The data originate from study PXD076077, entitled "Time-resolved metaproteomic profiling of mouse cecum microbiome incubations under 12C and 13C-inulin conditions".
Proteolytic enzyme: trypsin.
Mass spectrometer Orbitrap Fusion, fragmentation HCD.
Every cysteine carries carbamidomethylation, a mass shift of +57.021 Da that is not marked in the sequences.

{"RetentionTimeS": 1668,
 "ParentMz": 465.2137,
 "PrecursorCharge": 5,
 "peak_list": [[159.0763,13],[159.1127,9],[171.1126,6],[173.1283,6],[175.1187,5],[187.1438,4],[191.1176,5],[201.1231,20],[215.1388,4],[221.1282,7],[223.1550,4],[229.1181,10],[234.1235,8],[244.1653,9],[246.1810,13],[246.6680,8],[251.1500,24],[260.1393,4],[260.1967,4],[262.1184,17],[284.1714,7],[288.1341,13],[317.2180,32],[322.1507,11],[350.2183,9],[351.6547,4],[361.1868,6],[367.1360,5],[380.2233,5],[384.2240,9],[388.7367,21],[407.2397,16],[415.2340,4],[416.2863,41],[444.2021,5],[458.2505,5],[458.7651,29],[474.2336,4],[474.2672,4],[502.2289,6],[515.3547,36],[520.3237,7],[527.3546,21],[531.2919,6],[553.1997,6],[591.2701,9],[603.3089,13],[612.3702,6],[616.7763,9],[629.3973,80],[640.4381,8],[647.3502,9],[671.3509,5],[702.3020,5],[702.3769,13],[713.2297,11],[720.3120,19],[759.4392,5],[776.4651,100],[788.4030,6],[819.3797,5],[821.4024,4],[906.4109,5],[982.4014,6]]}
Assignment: LHVGICGEHGGDPSSVEFCHK 99%
Modifications: only the fixed ones | Chemical formula: C98H148N30O32S2 | Error: +0.2 ppm | Explained intensity: 16% | Cleavages seen: 11 of 20 | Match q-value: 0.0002 | Residues whose order the peaks leave open: L1-H2, C6-D12, P13-S14, H20-K21
Ions assigned: 223.16 [a2], 251.15 [b2], 284.17 [y2], 350.22 [b3], 351.65 [y5-18^2], 407.24 [b4], 444.20 [y3], 520.32 [b5], 591.27 [y4], 616.78 [b12^2], 702.30 [y5-18], 720.31 [y5], 819.38 [y6], 906.41 [y7]